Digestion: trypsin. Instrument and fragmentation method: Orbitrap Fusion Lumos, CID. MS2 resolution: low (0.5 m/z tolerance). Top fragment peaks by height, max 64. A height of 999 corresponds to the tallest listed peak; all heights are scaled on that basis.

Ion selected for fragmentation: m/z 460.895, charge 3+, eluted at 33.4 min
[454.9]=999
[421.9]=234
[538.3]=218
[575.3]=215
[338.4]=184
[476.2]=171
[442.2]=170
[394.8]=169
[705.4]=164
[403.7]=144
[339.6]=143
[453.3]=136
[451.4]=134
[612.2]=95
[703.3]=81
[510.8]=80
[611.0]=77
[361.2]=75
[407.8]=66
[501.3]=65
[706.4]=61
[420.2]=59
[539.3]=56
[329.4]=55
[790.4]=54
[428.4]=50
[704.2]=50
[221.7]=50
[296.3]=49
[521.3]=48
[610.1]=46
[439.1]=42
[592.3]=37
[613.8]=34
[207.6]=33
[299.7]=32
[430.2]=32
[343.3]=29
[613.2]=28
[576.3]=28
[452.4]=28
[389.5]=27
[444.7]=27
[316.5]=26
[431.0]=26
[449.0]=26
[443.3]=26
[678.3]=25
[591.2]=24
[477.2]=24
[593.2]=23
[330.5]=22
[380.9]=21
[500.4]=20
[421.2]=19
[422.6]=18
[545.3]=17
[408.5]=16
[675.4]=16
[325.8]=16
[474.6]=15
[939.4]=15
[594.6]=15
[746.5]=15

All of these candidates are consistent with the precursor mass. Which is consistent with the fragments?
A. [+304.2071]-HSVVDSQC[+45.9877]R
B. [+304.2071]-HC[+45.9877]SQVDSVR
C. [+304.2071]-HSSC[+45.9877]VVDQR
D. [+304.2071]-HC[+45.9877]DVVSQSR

[+304.2071]-HC[+45.9877]SQVDSVR, candidate B. The b and y ions that match come to 6 for A, 15 for B, 4 for C and 12 for D.

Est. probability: 99%
Peak assignments: 454.9: precursor-H2O 3+; 575.3: y5; 476.2: y4; 442.2: b1; 394.8: b4-H2O 2+; 403.7: b4 2+; 339.6: b3 2+; 453.3: b5 2+; 703.3: y6; 510.8: b6 2+; 361.2: y3; 790.4: y7; 576.3: y5 iso1; 443.3: b1 iso1; 678.3: b3; 591.2: b2; 477.2: y4 iso1; 939.4: y8